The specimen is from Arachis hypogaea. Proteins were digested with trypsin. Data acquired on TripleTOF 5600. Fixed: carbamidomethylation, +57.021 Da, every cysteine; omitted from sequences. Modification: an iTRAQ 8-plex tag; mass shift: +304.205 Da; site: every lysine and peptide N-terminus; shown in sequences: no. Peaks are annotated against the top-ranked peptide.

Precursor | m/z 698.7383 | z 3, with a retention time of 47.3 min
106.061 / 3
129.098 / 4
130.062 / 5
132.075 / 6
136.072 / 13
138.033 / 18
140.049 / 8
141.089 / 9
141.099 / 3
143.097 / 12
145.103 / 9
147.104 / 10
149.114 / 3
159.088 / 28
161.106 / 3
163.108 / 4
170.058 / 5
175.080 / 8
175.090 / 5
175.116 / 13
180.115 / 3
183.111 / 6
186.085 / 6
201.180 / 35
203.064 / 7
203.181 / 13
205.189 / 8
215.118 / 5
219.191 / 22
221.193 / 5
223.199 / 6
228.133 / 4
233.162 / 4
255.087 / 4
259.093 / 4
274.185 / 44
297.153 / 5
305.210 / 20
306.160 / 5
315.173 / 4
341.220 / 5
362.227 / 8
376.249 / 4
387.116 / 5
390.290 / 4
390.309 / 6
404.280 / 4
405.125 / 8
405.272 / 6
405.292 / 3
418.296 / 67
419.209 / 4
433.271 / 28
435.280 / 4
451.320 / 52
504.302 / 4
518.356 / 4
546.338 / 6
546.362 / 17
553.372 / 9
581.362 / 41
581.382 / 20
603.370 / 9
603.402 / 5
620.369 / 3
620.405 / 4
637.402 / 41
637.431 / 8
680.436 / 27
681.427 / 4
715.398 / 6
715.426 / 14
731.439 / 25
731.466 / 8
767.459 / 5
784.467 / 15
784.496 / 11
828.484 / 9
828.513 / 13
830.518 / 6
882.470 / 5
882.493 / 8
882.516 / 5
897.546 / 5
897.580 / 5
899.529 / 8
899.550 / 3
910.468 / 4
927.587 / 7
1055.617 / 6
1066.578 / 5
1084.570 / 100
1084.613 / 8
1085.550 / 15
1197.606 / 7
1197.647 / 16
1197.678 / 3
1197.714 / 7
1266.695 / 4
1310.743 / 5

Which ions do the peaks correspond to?
y1 +K 451.320
y2 +W 637.402
y3 +F 784.467
y4 +L 897.546
b1 +I 418.296
b2 +Y 581.362
b3 +V 680.436
b4 +S 767.459
b5 +D 882.493
b8 +SDI 1197.647
y2-NH3 620.369
a1 390.309
a2 553.372
internal-SDSD 405.125

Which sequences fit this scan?
IYVSDSDILFWK 0.99

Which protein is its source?
Beta-galactosidase (Ahy_B03g068786, A0A445AAT1), residues 617 to 628.

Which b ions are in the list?
b1, b2, b3, b4, b5 and b8.

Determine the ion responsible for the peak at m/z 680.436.
The annotation at m/z 680.436 is b3, which stands for the first 3 residues (IYV), charge 1+.

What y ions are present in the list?
y1, y2, y3 and y4.